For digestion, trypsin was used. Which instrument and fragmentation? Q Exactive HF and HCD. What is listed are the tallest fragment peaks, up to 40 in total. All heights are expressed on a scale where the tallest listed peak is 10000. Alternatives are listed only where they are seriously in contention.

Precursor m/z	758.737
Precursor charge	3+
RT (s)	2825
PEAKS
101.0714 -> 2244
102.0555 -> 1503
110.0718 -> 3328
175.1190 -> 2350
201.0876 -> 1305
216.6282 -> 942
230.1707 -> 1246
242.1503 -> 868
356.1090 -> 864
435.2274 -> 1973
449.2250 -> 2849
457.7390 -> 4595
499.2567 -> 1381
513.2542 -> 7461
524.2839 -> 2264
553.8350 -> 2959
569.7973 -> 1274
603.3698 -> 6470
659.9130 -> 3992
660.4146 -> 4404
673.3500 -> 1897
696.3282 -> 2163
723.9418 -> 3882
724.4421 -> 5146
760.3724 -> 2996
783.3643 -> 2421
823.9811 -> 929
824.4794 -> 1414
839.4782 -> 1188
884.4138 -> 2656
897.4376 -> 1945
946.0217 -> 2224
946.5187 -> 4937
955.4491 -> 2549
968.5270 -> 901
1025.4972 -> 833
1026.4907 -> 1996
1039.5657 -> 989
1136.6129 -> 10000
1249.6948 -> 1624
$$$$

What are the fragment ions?
175.1190 (y1) | 839.4782 (y6) | 968.5270 (y7) | 1039.5657 (y8) | 1136.6129 (y9) | 1249.6948 (y10) | 673.3500 (b3) | 897.4376 (b5) | 449.2250 (b5++) | 1025.4972 (b6) | 513.2542 (b6++) | 569.7973 (b7++) | 101.0714 (imm(Q)) | 102.0555 (imm(E)) | 110.0718 (imm(H)) | 230.1707 (whole tag)

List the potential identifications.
{"[+229.1629]-WQESHQLPAEFQLLYR": "99%"}

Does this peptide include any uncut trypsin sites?
Missed cleavages: none.

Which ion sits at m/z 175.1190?
The peak at m/z 175.1190 is the ion y1, which here means the last residue (R), charge 1+.

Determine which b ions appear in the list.
b3, b5, b6 and b7.

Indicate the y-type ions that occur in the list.
y1, y6, y7, y8, y9 and y10.